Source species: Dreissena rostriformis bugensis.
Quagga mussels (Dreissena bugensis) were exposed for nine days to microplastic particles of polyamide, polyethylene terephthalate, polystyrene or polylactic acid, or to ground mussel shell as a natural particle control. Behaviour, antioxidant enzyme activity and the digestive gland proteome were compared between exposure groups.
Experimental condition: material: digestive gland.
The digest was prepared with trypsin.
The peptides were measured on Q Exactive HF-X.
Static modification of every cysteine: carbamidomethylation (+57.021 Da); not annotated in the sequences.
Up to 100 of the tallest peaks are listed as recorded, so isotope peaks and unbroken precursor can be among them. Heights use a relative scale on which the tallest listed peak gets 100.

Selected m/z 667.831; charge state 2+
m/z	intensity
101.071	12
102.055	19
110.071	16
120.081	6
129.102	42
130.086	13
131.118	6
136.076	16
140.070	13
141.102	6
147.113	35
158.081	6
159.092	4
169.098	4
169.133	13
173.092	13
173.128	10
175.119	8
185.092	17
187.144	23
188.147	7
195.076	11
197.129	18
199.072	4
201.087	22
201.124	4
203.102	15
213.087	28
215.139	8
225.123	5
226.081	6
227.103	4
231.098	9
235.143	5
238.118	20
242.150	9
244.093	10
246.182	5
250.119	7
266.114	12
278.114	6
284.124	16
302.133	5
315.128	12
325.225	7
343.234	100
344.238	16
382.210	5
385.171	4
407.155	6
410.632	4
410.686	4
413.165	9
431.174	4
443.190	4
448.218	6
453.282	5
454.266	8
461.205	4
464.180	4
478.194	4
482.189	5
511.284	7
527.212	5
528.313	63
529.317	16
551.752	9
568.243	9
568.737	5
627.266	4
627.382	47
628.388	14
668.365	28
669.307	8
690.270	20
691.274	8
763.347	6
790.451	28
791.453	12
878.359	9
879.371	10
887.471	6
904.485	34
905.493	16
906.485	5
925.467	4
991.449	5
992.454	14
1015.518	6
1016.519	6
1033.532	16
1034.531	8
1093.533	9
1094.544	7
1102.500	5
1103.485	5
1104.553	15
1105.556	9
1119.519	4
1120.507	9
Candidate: ETAENYVGQPVK
Match confidence: firm
PTMs: none; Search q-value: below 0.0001; Protein match: Uncharacterized protein (DPMN_167084, A0A9D4EY43); Location: 178-189; Measured neutral mass: 1333.647 Da; Order not shown by the fragments: E1-T2, G8-Q9
Labelled peaks:
* 101.071 = Q immonium
* 102.055 = a_1
* 129.102 = y_1-H2O
* 130.086 = y_1-NH3
* 136.076 = Y immonium
* 147.113 = y_1
* 169.133 = PV-CO internal
* 173.092 = TA internal
* 197.129 = PV internal
* 201.087 = AE internal
* 203.102 = a_2
* 213.087 = b_2-H2O
* 226.081 = EN-H2O internal
* 231.098 = b_2
* 244.093 = EN internal
* 246.182 = y_2
* 250.119 = NY-CO internal
* 278.114 = NY internal
* 284.124 = b_3-H2O
* 302.133 = b_3
* 315.128 = AEN internal
* 325.225 = y_3-H2O
* 343.234 = y_3
* 344.238 = y_3 iso1
* 382.210 = VGQP internal
* 407.155 = ENY internal
* 413.165 = b_4-H2O
* 431.174 = b_4
* 448.218 = YVGQ internal
* 453.282 = y_4-H2O
* 454.266 = y_4-NH3
* 478.194 = AENY internal
* 511.284 = y_5-NH3
* 527.212 = b_5-H2O
* 528.313 = y_5
* 529.317 = y_5 iso1
* 627.382 = y_6
* 628.388 = y_6 iso1
* 690.270 = b_6-H2O
* 691.274 = b_6-H2O iso1
* 790.451 = y_7
* 791.453 = y_7 iso1
* 887.471 = y_8-NH3
* 904.485 = y_8
* 905.493 = y_8 iso1
* 1015.518 = y_9-H2O
* 1016.519 = y_9-H2O iso1
* 1033.532 = y_9
* 1034.531 = y_9 iso1
* 1104.553 = y_10
* 1105.556 = y_10 iso1